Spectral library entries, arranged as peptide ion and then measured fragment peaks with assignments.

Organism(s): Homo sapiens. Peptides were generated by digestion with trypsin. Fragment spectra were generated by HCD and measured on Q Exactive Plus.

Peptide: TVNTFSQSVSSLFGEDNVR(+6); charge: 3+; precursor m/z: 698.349
157.097: 114
173.129: 810 [a2]
181.139: 164 [y1]
187.144: 177
201.124: 338 [b2]
215.140: 115
216.098: 185 [int(NT)]
230.113: 213
233.129: 219
237.124: 580
261.124: 165
265.119: 137
284.196: 298
305.150: 240
333.145: 267
394.253: 171 [y3]
405.279: 150
457.251: 165
489.266: 271
509.283: 157 [y4]
514.252: 229
570.335: 190
613.324: 134
638.322: 178 [y5]
666.369: 155
668.405: 178
695.342: 952 [y6]
706.440: 117
717.403: 397
835.490: 148
842.411: 999 [y7]
847.395: 148 [b8-H2O]
880.470: 333
955.495: 169 [y8]
977.520: 493
1011.543: 125
1042.530: 155 [y9]
1064.544: 163
1129.559: 388 [y10]
1130.586: 252
Posterior probability: 99%

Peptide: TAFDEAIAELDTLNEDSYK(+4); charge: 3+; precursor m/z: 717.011
151.138: 172 [y1]
173.092: 555 [b2]
185.129: 106 [int(AI)]
187.144: 250 [int(TL-CO)]
201.087: 471 [int(EA)]
215.139: 179 [int(TL)]
217.081: 132 [int(DT)]
229.118: 163 [int(LD)]
245.076: 189 [int(DE)]
263.103: 182 [int(FD)]
312.155: 112
316.116: 283 [int(DEA)]
392.145: 150 [int(FDE)]
401.237: 220 [y3]
429.200: 167 [int(DEAI)]
435.188: 123 [b4]
463.182: 300 [int(AFDE)]
470.182: 109
516.267: 208
534.223: 108
546.221: 123 [b5-H2O]
617.257: 300 [b6-H2O]
635.269: 471 [b6]
645.305: 211 [y5]
647.307: 105
730.337: 149 [b7-H2O]
742.328: 169 [y6-NH3]
748.351: 281 [b7]
758.344: 104
759.347: 999 [y6]
801.375: 141 [b8-H2O]
819.384: 167 [b8]
872.432: 360 [y7]
948.430: 177 [b9]
973.479: 471 [y8]
1070.490: 162 [y9-H2O]
1088.505: 660 [y9]
1201.592: 193 [y10]
1401.657: 127 [y12]
1402.689: 102
Posterior probability: 99%